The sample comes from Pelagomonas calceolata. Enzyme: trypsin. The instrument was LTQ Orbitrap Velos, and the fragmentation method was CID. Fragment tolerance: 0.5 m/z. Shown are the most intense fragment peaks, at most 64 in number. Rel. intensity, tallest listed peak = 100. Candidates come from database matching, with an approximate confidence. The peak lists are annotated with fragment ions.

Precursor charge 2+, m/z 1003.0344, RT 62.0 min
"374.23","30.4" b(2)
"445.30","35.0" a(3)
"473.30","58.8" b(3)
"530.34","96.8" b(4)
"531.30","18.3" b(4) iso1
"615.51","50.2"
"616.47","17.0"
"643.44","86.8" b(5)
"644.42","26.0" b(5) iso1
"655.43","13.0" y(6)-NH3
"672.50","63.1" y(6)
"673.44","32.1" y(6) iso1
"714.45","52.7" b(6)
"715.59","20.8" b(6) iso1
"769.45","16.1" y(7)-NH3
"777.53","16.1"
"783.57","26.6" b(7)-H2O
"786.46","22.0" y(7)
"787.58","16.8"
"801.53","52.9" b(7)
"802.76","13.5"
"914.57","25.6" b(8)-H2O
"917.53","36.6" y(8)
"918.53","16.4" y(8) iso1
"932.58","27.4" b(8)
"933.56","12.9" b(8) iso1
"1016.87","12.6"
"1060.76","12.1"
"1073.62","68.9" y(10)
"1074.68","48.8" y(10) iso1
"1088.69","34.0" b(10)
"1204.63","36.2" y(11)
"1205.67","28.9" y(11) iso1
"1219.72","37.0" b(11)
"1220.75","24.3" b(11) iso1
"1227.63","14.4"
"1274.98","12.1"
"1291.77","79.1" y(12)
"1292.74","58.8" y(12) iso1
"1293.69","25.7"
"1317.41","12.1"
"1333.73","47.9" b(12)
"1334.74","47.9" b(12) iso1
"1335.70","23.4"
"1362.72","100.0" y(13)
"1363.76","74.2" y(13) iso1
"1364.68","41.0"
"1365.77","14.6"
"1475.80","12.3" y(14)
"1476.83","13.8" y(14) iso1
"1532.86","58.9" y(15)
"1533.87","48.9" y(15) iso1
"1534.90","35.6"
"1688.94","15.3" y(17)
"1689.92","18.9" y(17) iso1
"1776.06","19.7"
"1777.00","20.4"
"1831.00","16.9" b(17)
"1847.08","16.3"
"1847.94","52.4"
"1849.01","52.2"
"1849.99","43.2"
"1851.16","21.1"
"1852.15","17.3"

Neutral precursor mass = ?
Neutral mass = 2 × (m/z − 1.00728) = 2004.054 Da.

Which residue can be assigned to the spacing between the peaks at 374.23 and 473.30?
The gap is 99.07, which matches valine (V), residue mass 99.07.

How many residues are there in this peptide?
Length: 18 residues.

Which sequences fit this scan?
1) [+229.1629]-SGVGIASMGVMNPGLVMR (prob. 99%)

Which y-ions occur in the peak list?
y6, y7, y8, y10, y11, y12, y13, y14, y15 and y17.

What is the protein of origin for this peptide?
V-type proton ATPase proteolipid subunit (PECAL_5P25500, A0A8J2X6I2), residues 36 to 53.

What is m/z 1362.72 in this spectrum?
The identity of the m/z 1362.72 peak is y(13): the last 13 residues (ASMGVMNPGLVMR), charge 1+.

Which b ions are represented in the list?
b2, b3, b4, b5, b6, b7, b8, b10, b11, b12 and b17.